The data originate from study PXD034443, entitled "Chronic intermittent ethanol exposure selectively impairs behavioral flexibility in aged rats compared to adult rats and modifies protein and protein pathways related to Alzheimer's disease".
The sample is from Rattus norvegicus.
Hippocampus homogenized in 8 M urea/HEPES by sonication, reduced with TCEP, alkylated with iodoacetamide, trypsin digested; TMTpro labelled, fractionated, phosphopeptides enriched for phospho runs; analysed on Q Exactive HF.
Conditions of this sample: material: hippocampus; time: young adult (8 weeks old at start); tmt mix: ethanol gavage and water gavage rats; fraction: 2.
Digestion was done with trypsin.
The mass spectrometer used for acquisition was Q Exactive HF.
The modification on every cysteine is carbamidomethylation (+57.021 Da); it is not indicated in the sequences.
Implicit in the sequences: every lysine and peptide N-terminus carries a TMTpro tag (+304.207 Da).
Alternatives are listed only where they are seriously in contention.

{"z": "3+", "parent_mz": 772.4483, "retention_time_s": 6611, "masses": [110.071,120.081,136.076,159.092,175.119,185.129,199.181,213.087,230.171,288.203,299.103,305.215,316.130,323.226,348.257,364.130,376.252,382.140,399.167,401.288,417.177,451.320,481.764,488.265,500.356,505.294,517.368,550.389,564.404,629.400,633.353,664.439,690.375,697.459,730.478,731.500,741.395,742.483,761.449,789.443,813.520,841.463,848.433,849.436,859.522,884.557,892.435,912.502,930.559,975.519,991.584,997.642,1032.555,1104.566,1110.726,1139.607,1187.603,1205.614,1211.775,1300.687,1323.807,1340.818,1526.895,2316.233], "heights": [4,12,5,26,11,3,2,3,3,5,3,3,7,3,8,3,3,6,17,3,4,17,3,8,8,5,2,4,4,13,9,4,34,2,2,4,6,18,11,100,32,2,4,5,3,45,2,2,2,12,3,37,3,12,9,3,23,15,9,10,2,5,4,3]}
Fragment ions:
159.09  imm(W)
175.12  y1+
185.13  int LA
288.20  y2+
305.22  intact tag
316.13  int WE
348.26  a1+
376.25  b1+
399.17  int WET-H2O
401.29  y3+
417.18  int WET
500.36  y4+
505.29  b2+
629.40  y5+
633.35  b3+
690.38  b4+
742.48  y6+
761.45  a5+
789.44  b5+
813.52  y7+
884.56  y8+
975.52  b6+
997.64  y9+
1104.57  b7+
1110.73  y10+
1187.60  b8-H2O+
1205.61  b8+
1211.78  y11+
1300.69  b9-H2O+
1340.82  y12+
1526.90  y13+
Peptide call: AEQGVWETLLAALEVLIR
Confidence: 0.99
Modified residues: only the fixed ones
Molecular formula: C100[13C]7H176N24[15N]2O30
Error: +0.4 ppm
Explained intensity: 79%
Order not shown by the fragments: none